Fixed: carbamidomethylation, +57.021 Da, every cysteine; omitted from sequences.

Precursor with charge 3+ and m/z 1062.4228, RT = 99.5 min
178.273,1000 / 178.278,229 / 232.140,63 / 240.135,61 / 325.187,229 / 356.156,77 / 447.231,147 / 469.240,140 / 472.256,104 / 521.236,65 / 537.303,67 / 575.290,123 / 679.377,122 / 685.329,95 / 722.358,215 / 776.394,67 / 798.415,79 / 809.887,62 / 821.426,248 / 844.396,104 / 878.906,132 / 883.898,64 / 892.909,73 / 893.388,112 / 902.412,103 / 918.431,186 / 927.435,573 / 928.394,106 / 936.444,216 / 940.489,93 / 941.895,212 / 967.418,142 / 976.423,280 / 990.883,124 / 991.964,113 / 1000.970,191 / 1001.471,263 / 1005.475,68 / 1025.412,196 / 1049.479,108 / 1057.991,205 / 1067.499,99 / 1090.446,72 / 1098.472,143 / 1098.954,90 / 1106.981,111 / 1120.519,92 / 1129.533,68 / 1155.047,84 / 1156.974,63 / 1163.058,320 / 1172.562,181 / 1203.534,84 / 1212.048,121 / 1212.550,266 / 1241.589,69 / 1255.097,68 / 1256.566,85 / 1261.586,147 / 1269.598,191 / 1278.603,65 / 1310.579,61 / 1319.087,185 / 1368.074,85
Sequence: AAIGSS[Phospho]PLNFPS[Phospho]S[Phospho]SQRQNS[Phospho]DVFQSQGR
Conf.: 0.55
Other possibilities: AAIGS[Phospho]SPLNFPS[Phospho]S[Phospho]SQRQNS[Phospho]DVFQSQGR (confidence 0.20); AAIGSS[Phospho]PLNFPS[Phospho]S[Phospho]S[Phospho]QRQNSDVFQSQGR (confidence 0.15); anything else (confidence 0.10)
Species: Saccharomyces cerevisiae
Assignments for the first candidate:
232.140: y2
447.231: y4
575.290: y5
722.358: y6
821.426: y7
1005.475: y9-98
809.887: y14-98(2+)
893.388: y15-98(2+)
1025.412: y17-98(2+)
1098.954: y18-98(2+)
469.240: b6-98
679.377: b8-98
940.489: b10-98
325.187: internal PLN
472.256: internal PLNF

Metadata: The biological material was derived from Saccharomyces cerevisiae. Sample conditions: run type: fraction series; material: purified MCM2-7 double hexamer-Sld3/Sld7 protein complex; treatment: BS3 crosslinking; dose: 5 mM BS3; extract: tryptic peptides, size exclusion enriched crosslinked peptides; fraction: SEC fraction 10. Protease: trypsin. Acquired on Orbitrap Fusion Lumos.